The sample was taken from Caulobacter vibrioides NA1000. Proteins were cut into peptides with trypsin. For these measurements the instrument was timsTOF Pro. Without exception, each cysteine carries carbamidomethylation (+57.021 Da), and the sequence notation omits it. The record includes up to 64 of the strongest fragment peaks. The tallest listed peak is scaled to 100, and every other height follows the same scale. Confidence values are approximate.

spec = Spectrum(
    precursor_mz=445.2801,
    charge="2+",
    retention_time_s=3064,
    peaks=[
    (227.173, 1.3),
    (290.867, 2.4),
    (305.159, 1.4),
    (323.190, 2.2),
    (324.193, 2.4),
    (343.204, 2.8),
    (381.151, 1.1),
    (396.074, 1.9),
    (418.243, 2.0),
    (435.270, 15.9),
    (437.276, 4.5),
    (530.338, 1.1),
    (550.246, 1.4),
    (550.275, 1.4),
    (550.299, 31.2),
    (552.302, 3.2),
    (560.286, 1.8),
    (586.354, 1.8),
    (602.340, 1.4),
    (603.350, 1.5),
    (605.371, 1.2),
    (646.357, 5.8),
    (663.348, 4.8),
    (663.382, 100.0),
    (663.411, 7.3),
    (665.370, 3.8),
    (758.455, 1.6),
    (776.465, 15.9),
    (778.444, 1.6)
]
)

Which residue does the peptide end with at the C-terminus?
Arginine (R).

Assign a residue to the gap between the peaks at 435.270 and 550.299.
The residue matching the gap of 115.029 is aspartate (D), residue mass 115.027.

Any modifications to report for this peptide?
No.

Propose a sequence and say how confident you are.
1. LILDLFR, secure, 99%

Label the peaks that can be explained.
* 435.270 = y3 +LFR
* 550.299 = y4 +D
* 663.382 = y5 +L
* 776.465 = y6 +I
* 227.173 = b2 +LI
* 305.159 = y2-NH3
* 418.243 = y3-NH3
* 646.357 = y5-NH3
* 323.190 = y5-H2O^2
* 758.455 = y6-H2O
* 437.276 = b4-H2O

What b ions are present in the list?
b2.